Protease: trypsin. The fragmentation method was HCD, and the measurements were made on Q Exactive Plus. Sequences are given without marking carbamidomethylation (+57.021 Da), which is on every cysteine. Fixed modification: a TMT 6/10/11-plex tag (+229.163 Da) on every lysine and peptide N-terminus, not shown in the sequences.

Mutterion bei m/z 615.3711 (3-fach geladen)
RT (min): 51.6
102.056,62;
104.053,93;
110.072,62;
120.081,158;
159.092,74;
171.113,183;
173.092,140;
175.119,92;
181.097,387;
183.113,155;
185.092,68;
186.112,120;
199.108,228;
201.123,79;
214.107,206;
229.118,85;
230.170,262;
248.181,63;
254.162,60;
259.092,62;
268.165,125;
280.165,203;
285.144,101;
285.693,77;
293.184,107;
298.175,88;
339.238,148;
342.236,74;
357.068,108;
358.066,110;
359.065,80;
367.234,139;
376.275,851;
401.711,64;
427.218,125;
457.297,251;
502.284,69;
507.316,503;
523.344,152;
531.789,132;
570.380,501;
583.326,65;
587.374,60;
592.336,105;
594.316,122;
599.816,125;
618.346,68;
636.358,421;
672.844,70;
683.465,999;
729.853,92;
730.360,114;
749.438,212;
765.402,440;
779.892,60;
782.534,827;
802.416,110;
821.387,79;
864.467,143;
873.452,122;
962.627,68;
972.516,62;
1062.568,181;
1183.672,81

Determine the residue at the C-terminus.
Lysine, K.

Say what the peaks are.
y1 +K (376.275), y2 +M (507.316), y2++ (254.162), y3 +E (636.358), y4 +E (765.402), y5 +V (864.467), y7 +PT (1062.568), y7++ (531.789), b2 +NI (457.297), b3 +I (570.380), b4 +L (683.465), b5 +V (782.534), y3-H2O (618.346), b7-H2O (962.627), internal PT-CO (171.113), internal PT-H2O (181.097), internal TV-H2O (183.113), internal PT (199.108), internal TV (201.123), internal VE (229.118), internal EE (259.092), internal VPT-H2O (280.165), internal VPT (298.175), internal PTVE (427.218), E immonium (102.056), M immonium (104.053), cleaved tag (230.170)

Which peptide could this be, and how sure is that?
NIILVPTVEEMK 0.99